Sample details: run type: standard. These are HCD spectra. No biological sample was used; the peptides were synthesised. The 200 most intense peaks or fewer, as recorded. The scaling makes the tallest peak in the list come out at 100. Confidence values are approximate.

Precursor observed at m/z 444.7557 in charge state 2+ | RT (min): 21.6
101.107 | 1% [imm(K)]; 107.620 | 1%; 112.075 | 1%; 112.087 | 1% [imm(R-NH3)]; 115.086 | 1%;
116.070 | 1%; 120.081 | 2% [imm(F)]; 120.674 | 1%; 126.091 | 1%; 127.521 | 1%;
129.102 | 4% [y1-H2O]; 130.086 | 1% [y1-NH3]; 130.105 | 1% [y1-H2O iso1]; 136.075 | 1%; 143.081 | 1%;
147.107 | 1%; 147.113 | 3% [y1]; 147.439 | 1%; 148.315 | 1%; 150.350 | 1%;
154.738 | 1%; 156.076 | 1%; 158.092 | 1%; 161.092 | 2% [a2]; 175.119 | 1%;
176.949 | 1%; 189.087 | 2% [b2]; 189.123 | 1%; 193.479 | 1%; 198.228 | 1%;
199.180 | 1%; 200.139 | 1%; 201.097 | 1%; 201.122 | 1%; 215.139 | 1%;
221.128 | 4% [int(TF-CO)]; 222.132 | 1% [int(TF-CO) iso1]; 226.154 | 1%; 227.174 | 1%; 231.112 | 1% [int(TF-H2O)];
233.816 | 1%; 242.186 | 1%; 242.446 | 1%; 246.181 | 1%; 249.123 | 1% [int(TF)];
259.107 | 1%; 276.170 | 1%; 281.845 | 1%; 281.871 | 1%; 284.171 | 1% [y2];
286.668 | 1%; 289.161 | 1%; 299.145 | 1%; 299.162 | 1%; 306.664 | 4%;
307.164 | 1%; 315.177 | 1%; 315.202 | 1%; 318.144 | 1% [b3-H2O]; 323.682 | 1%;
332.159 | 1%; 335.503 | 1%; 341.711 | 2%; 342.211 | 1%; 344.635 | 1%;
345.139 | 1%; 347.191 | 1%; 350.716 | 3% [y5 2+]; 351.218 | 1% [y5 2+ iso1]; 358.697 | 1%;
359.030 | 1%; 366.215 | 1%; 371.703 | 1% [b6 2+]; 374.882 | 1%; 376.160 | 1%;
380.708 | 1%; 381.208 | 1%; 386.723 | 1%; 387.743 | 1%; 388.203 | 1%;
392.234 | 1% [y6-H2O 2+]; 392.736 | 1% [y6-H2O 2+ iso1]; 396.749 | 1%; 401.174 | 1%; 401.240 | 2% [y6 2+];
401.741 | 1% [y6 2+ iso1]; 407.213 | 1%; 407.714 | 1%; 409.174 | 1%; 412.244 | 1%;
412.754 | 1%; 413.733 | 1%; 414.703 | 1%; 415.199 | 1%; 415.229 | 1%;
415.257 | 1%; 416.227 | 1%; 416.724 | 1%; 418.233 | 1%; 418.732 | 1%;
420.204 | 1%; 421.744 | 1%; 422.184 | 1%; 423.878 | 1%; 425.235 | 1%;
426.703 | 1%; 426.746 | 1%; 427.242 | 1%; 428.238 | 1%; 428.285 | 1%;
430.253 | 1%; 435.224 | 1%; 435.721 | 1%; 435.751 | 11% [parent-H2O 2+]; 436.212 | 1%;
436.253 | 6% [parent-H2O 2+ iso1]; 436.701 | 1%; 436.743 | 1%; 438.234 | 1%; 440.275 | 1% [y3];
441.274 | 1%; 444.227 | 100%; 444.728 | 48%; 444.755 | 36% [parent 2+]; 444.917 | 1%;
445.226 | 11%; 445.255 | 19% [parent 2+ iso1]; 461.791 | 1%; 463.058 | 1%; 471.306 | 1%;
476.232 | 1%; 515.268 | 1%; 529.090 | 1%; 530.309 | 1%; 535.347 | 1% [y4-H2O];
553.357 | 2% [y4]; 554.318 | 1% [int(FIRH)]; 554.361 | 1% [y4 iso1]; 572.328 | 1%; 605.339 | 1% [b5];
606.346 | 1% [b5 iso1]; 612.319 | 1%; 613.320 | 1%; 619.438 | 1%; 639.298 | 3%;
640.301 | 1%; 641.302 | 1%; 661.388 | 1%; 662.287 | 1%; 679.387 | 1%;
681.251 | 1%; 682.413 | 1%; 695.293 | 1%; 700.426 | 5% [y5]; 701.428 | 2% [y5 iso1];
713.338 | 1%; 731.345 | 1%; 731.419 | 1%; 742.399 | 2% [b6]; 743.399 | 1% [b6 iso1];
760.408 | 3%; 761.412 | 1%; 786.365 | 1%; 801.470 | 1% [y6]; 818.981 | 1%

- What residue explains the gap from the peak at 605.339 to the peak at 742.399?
  Peak-to-peak difference 137.060; matches histidine (H), residue mass 137.059.

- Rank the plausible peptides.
  STFIRHK
Chance of being right: 99%

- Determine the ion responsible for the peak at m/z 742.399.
  mz=742.399; ion=b6; description=the first 6 residues (STFIRH), charge 1+